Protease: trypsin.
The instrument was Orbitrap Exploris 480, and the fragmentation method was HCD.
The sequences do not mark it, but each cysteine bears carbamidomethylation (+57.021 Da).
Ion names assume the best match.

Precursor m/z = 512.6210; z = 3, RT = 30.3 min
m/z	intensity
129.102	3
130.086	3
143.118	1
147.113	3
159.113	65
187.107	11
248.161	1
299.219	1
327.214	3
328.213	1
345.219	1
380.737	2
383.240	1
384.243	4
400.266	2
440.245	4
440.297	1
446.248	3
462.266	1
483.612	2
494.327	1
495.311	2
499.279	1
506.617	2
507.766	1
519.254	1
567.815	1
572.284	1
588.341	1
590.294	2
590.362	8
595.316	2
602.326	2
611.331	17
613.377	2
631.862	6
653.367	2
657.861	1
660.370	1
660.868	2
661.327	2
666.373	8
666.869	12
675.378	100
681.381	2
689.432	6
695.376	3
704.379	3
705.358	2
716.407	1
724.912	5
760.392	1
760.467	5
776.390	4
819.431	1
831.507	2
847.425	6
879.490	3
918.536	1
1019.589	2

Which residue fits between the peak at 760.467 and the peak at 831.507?
The difference is 71.040, which corresponds to alanine (A), residue mass 71.037.

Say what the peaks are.
129.102 y1-H2O | 130.086 y1-NH3 | 147.113 y1 | 159.113 a2 | 187.107 b2 | 248.161 y2 | 345.219 y6^2+ | 380.737 y7^2+ | 483.612 y14^3+ | 506.617 p-H2O^3+ | 588.341 y11^2+ | 590.362 y5 | 595.316 b12^2+ | 631.862 y12^2+ | 666.373 y13-H2O^2+ | 666.869 y13-NH3^2+ | 675.378 y13^2+ | 689.432 y6 | 695.376 b14^2+ | 705.358 b7 | 724.912 y14^2+ | 760.467 y7 | 776.390 b8 | 819.431 a9 | 831.507 y8 | 847.425 b9 | 918.536 y9 | 1019.589 y10

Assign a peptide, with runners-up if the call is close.
SVSSRTSAAVSRVTK [very strong, 99%]